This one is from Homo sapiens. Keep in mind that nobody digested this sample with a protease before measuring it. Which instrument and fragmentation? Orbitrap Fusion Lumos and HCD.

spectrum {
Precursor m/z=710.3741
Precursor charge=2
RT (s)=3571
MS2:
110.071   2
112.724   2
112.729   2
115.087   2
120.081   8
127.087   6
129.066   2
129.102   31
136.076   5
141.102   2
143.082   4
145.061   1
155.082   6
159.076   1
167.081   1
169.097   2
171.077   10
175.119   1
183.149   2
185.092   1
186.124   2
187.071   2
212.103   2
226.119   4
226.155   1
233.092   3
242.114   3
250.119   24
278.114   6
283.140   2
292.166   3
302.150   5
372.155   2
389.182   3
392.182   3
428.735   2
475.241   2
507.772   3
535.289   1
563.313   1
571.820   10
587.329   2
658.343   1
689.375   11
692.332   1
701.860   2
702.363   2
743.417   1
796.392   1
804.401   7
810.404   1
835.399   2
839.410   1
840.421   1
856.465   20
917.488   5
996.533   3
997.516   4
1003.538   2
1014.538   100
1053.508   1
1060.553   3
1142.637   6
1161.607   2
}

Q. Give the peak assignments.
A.
1014.538  y8
250.119  a2
689.375  y5
571.820  y9^2
804.401  y6
1142.637  y9
278.114  b2
136.076  Imm-Y
917.488  y7
997.516  y8-NH3
389.182  b3-NH3
292.166  int(YK)
507.772  y8^2
996.533  y8-H2O
702.363  p-NH3^2 isotope
701.860  p-NH3^2
475.241  y3
175.119  y1
226.155  int(KP)

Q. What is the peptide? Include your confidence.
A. NYKPLDTIWNR [99%]

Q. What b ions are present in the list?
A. b2.

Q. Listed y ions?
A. y1, y3, y5, y6, y7, y8 and y9.